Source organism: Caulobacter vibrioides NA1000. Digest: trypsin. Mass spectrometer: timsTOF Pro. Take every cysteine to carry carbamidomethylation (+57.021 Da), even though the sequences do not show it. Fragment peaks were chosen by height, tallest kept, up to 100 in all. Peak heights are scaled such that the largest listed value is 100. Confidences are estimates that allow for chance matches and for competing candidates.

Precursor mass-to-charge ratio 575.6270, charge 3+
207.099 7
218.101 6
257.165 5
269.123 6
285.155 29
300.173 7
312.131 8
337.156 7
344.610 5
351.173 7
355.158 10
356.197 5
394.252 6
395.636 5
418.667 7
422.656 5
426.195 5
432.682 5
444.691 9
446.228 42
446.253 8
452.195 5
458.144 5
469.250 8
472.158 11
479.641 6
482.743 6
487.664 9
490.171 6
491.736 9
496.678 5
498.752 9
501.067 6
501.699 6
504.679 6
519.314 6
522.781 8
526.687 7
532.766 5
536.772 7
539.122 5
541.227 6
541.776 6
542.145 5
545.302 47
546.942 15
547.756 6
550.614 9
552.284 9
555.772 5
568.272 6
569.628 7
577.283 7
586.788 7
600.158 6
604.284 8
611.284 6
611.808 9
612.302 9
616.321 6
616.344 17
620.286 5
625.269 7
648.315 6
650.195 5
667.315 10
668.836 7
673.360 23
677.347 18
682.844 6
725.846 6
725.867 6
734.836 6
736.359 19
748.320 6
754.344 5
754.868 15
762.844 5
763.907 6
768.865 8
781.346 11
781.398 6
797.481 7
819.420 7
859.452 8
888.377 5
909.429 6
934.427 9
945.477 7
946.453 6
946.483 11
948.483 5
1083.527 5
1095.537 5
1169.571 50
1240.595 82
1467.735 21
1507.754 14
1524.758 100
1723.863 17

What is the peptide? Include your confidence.
SLGNIASHSNAGAVSSPR
Confidence: high, 99%

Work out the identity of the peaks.
int(LGN) at 285.155; int(SHS) at 312.131; b4-17 at 355.158; y4 at 446.228; y11-18^2+ at 532.766; y11^2+ at 541.776; y5 at 545.302; prec-18^3+ at 569.628; y13-18^2+ at 611.808; y13-17^2+ at 612.302; y6 at 616.344; y14-17^2+ at 668.836; y7 at 673.360; y14^2+ at 677.347; y15-17^2+ at 725.846; y17^2+ at 819.420; y10 at 945.477; y12 at 1169.571; y13 at 1240.595; y15 at 1467.735; y16-17 at 1507.754; y16 at 1524.758

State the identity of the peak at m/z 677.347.
Peak at m/z 677.347, assigned y14^2+: the last 14 residues (IASHSNAGAVSSPR), charge 2+.

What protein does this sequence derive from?
N-succinylarginine dihydrolase 1 (astB1, Q9AAL4), residues 21 to 38.

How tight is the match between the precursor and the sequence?
We calculate m/z 575.6273, so the error is -0.6 ppm.